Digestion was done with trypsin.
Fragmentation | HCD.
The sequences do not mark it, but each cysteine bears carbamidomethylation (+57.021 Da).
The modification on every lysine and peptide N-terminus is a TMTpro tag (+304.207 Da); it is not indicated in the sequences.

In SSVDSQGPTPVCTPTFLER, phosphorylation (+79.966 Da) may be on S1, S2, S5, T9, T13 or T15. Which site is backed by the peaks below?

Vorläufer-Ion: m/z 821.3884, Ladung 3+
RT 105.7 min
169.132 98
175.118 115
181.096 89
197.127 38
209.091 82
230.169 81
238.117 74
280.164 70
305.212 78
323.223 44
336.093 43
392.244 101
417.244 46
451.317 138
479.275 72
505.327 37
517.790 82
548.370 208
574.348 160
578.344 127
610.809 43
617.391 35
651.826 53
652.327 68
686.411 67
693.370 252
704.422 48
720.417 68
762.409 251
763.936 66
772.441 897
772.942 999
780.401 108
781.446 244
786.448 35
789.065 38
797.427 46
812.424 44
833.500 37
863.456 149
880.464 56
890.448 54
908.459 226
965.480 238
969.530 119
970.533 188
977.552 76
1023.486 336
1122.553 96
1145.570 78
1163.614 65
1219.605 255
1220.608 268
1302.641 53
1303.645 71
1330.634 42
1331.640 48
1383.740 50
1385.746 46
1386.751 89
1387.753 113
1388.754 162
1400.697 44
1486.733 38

The modification resides on T9; written in full, SSVDSQGPT[+79.9663]PVCTPTFLER. With the modification on T9 there is a fit to b5 at 780.401, b6 at 908.459 and b7 at 965.480; with it on S5 there is not. Ion(s) y7 at 863.456, y8 at 1023.486 and y10 at 1219.605: match for T9, no match for T13. The signal assigned to y7 at 863.456, y8 at 1023.486 and y10 at 1219.605 is compatible with T9 and not with T15.

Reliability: 99%
Peak identities: 175.12 y1, 417.24 y3, 762.41 y6, 863.46 y7, 1023.49 y8, 1122.55 y9, 1219.61 y10, 392.24 b1, 479.28 b2, 578.34 b3, 693.37 b4, 780.40 b5, 908.46 b6, 965.48 b7, 1302.64 y11-H3PO4, 651.83 y11-H3PO4(2+), 890.45 b6-H2O, 1145.57 b9-H3PO4, 880.46 a6, 336.09 internal GPT[+79.9663], 305.21 cleaved tag, 652.33 y11-H3PO4(2+) 13C, 1220.61 y10 13C, 1303.65 y11-H3PO4 13C